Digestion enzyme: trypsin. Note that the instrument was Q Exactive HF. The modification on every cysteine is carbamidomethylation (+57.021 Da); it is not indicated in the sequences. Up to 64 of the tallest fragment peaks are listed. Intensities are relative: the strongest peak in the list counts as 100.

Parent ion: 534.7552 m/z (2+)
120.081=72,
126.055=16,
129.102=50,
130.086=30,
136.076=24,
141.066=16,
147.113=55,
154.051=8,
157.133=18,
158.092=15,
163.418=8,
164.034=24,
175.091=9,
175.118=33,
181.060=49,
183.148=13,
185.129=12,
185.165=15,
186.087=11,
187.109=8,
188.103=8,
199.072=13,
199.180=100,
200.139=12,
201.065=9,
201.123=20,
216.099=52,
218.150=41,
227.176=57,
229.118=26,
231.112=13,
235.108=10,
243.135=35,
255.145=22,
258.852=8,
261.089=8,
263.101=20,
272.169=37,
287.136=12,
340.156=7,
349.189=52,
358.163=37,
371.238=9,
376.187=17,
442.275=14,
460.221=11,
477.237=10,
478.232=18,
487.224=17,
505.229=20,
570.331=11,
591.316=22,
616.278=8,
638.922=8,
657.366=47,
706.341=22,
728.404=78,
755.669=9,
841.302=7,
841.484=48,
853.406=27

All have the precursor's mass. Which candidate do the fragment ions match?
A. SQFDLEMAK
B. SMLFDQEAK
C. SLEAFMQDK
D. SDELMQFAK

SQFDLEMAK, candidate A. Matched fragment ions of the b and y series: 8 for A, 2 for B, 2 for C and 2 for D.

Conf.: near certain, 99%
What each peak is: 147.11 y1, 218.15 y2, 349.19 y3, 478.23 y4, 591.32 y5, 706.34 y6, 853.41 y7, 216.10 b2, 129.10 y1-H2O, 130.09 y1-NH3, 200.14 y2-H2O, 201.12 y2-NH3, 460.22 y4-H2O, 199.07 b2-NH3, 188.10 a2, 358.16 internal DLE, 376.19 internal FDL, 505.23 internal FDLE, 120.08 imm(F)
Likely interfering peptide: LLIASQAVPR, 2+, precursor 534.33. Ions: 175.12 y1, 227.18 b2, 272.17 y2, 371.24 y3, 442.28 y4, 570.33 y5, 657.37 y6, 728.40 y7, 841.48 y8